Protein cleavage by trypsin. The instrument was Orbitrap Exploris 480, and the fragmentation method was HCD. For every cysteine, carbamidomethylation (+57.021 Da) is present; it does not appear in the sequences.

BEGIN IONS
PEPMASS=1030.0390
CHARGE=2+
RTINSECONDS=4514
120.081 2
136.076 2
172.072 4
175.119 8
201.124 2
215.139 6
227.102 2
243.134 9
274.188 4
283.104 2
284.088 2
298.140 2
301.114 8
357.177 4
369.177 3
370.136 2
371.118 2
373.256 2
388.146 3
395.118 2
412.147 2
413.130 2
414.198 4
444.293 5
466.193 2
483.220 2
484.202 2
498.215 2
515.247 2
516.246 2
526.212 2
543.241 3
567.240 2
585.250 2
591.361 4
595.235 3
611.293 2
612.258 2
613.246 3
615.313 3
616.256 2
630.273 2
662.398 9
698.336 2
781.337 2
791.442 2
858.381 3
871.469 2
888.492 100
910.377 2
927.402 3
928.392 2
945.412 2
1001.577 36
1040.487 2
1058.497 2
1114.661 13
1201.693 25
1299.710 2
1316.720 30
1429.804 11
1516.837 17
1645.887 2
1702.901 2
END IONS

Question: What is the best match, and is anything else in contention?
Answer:
* LENGESLDSLLPEAFAVVR (secure, 99%)

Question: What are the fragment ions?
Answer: 120.081 imm(F), 172.072 internal-NG, 175.119 y1, 201.124 internal-SL, 215.139 a2, 227.102 internal-PE, 243.134 b2, 274.188 y2, 283.104 internal-ENG-18, 298.140 internal-PEA, 301.114 internal-ENG, 357.177 b3, 373.256 y3, 388.146 internal-NGES, 414.198 b4, 444.293 y4, 515.247 a5, 516.246 internal-PEAFA, 526.212 b5-17, 543.241 b5, 591.361 y5, 612.258 b6-18, 613.246 b6-17, 615.313 internal-PEAFAV, 630.273 b6, 662.398 y6, 791.442 y7, 858.381 b8, 871.469 y8-17, 888.492 y8, 927.402 b9-18, 928.392 b9-17, 945.412 b9, 1001.577 y9, 1040.487 b10-18, 1058.497 b10, 1114.661 y10, 1201.693 y11, 1316.720 y12, 1429.804 y13, 1516.837 y14, 1645.887 y15, 1702.901 y16